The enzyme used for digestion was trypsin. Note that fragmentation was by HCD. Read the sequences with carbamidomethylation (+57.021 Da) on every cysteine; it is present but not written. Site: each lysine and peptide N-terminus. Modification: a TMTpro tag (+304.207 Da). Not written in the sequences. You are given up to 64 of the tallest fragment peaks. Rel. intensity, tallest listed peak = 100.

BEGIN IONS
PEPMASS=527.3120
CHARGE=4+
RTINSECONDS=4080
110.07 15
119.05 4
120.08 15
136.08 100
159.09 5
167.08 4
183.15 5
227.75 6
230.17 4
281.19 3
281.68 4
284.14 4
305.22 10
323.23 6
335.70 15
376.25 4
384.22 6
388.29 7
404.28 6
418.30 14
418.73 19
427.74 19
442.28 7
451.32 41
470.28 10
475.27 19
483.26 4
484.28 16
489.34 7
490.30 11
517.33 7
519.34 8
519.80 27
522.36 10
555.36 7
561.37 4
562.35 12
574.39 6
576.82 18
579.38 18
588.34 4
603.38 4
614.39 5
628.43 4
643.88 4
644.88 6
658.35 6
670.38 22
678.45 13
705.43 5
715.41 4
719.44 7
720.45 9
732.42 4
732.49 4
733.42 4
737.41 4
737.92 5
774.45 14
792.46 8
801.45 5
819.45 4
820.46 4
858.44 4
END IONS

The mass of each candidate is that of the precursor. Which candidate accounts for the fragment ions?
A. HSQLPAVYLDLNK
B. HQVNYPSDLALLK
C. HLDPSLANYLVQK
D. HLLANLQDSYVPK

It's C: HLDPSLANYLVQK. Totals of matched b and y ions: 3 for A, 2 for B, 13 for C and 3 for D.

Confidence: 0.99
Peak annotations: 451.32: y1 +K, 579.38: y2 +Q, 678.45: y3 +V, 442.28: b1 +H, 555.36: b2 +L, 670.38: b3 +D, 335.70: b3 2+, 384.22: b4 2+ +P, 427.74: b5 2+ +S, 484.28: b6 2+ +L, 519.80: b7 2+ +A, 576.82: b8 2+ +N, 658.35: b9 2+ +Y, 561.37: y2-H2O, 562.35: y2-NH3, 281.68: y2-NH3 2+, 418.73: b5-H2O 2+, 475.27: b6-H2O 2+, 819.45: b12-H2O 2+, 483.26: int. PSLAN, 110.07: immonium H, 136.08: immonium Y, 305.22: whole tag